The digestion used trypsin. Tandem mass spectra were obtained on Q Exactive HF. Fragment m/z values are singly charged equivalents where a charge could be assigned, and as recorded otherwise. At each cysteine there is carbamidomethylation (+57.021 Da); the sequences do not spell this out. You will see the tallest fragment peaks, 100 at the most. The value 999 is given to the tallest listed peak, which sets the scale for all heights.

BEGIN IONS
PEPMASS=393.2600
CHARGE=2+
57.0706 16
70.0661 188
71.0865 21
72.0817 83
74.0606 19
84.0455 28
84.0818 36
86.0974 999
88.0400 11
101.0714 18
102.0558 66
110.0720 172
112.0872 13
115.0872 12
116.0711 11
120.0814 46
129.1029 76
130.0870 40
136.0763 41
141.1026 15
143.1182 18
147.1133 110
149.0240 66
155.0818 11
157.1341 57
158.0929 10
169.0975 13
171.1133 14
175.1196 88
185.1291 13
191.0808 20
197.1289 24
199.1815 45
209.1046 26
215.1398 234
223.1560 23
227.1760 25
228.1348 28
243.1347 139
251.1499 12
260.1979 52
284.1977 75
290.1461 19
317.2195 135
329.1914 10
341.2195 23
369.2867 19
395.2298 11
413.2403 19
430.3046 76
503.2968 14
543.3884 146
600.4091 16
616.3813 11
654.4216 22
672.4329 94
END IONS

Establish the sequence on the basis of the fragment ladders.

A neutral mass of 784.505 Da follows from the precursor at m/z 393.2600 with charge 2+.

y ions, from the C-terminus, starting at water plus a proton (19.018):
y1 147.1133: +128.0955 = K
y2 260.1979: +113.0846 = L/I
y3 317.2195: +57.0216 = G
y4 430.3046: +113.0851 = L/I
y5 543.3884: +113.0838 = L/I
y6 672.4329: +129.0445 = E
From the final y ion to the whole peptide (MH+): 113.08 = L/I

The match is the peptide LELIGLK. Its calculated mass is 784.506 Da. The mass differences alone cannot distinguish L from I.

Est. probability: 99%
Assigned peaks: y(1) at 147.1133, y(2) at 260.1979, y(3) at 317.2195, y(4) at 430.3046, y(5) at 543.3884, y(6) at 672.4329, b(2) at 243.1347, y(1)-H2O at 129.1029, y(1)-NH3 at 130.0870, y(6)-H2O at 654.4216, a(2) at 215.1398, internal-IG-CO at 143.1182, internal-IG at 171.1133, internal-LI-CO at 199.1815, internal-LI at 227.1760, internal-LIG at 284.1977, internal-ELIG at 413.2403, imm. E-H2O at 84.0455, imm. K-NH3 at 84.0818, imm. L/I at 86.0974, imm. E at 102.0558